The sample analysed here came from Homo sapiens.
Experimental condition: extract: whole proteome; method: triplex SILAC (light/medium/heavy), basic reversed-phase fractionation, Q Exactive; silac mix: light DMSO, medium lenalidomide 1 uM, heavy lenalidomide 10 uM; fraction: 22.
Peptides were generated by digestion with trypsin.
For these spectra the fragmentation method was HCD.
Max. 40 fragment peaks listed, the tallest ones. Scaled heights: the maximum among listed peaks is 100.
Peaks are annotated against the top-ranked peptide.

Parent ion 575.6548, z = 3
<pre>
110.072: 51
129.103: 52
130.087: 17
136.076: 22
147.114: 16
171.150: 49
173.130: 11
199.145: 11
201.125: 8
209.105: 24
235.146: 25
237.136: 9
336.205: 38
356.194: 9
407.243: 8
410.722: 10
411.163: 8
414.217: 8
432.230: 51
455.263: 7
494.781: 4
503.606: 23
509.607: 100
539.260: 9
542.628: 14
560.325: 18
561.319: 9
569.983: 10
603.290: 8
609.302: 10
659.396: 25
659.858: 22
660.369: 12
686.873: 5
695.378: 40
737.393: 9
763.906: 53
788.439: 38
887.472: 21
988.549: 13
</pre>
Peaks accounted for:
147.114: y1
432.230: y4
560.325: y5
659.396: y6
788.439: y7
988.549: y9
494.781: y9++
659.858: y12++
695.378: y13++
763.906: y14++
509.607: y14+++
542.628: y15+++
199.145: b2
336.205: b3
407.243: b4
609.302: b6
737.393: b7
129.103: y1-H2O
130.087: y1-NH3
414.217: y4-H2O
410.722: b8-H2O++
171.150: a2
569.983: p-NH3+++
173.130: internal TV-CO
201.125: internal TV
209.105: internal HA
237.136: internal VH
411.163: internal HASD
110.072: Imm-H
Candidates:
  VVHASDKTVEVKPGMK (confidence 0.99)
Modifications: none | Chemical formula: C75H129N21O23S | Monoisotopic mass: 1723.9291 Da | Precursor error: +7.8 ppm | Protein match: Histone acetyltransferase p300 (EP300, Q09472) | Position in protein: 1325-1340 | Organism: Homo sapiens | Residues the ladder does not order: S5-D6, T8-V9, P13-M15